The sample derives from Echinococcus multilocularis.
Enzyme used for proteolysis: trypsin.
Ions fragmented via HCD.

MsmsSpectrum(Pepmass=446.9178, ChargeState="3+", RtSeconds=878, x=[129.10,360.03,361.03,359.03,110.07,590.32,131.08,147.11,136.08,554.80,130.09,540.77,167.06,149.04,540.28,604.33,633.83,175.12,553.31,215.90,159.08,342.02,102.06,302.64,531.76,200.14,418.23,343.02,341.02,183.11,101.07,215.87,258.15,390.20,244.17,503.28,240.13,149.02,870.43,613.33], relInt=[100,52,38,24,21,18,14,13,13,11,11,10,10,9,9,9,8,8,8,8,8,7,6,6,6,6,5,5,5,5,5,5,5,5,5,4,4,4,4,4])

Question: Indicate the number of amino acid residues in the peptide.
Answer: The peptide is 11 residues long.

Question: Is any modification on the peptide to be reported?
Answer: No, nothing to report.

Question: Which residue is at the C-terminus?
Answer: K, lysine.

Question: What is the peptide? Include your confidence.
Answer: LKQVEHTLNEK 99%

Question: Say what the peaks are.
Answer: {"immonium Q": 101.07, "immonium E": 102.06, "immonium H": 110.07, "y_1-H2O": 129.10, "y_1-NH3": 130.09, "y_1": 147.11, "y_2-H2O": 258.15, "y_3": 390.20, "y_4": 503.28, "y_9-H2O^2": 540.28, "y_9-NH3^2": 540.77, "y_5": 604.33, "y_10^2": 613.33, "y_7": 870.43}

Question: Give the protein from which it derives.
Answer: cAMP-dependent protein kinase (EmuJ_000267800, A0A068XYY9), residues 139 to 149; number of other genes with the same peptide: 1.

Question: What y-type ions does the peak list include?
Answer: y1, y3, y4, y5, y7 and y10.